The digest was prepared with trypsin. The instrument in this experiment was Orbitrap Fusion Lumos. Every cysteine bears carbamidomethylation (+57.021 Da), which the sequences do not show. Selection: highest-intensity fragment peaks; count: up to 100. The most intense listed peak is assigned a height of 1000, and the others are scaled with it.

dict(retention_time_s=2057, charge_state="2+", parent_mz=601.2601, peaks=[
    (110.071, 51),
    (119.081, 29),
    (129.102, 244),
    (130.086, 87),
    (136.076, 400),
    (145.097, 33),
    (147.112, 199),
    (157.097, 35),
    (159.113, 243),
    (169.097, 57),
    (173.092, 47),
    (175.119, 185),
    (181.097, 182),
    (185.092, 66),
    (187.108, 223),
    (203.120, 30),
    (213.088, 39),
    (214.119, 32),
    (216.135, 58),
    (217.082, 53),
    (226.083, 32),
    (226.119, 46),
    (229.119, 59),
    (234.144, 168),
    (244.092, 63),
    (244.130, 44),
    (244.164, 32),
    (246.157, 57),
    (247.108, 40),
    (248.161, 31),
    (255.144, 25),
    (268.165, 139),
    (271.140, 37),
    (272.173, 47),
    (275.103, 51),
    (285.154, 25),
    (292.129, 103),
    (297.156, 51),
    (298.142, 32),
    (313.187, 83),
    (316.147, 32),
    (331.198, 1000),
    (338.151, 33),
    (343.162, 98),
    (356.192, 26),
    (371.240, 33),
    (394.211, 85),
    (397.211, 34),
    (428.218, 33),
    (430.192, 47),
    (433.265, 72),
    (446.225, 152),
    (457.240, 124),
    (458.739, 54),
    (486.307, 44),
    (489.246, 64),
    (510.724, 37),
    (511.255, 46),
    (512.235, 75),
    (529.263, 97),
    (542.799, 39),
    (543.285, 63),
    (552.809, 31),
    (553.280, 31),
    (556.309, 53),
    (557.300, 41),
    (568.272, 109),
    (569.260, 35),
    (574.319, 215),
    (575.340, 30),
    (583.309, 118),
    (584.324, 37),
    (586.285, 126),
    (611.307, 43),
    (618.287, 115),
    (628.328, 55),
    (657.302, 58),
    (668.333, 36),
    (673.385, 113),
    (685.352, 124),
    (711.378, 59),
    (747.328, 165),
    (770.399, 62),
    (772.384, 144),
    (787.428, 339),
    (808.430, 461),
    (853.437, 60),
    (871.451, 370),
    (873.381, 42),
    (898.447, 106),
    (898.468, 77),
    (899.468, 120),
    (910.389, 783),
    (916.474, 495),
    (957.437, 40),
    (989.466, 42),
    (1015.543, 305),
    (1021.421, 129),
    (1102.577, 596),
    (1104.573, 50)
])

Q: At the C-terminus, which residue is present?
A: Arginine, written R.

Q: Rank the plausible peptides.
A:
  YQYEENEAR (confident, 99%)

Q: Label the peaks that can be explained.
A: 910.389 -> y7+, 136.076 -> imm. Y, 175.119 -> y1+, 747.328 -> y6+, 1021.421 -> y8-NH3+, 618.287 -> y5+, 292.129 -> b2+, 489.246 -> y4+, 246.157 -> y2+, 275.103 -> b2-NH3+, 510.724 -> y8-H2O++
Likely co-fragmented peptide: VSVENVKDPSK/2 at m/z 601.33, with 147.112 -> y1+, 187.108 -> b2+, 234.144 -> y2+, 331.198 -> y3+, 446.225 -> y4+, 529.263 -> b5+, 574.319 -> y5+, 628.328 -> b6+, 673.385 -> y6+, 787.428 -> y7+, 871.451 -> b8+, 916.474 -> y8+, 1015.543 -> y9+, 1102.577 -> y10+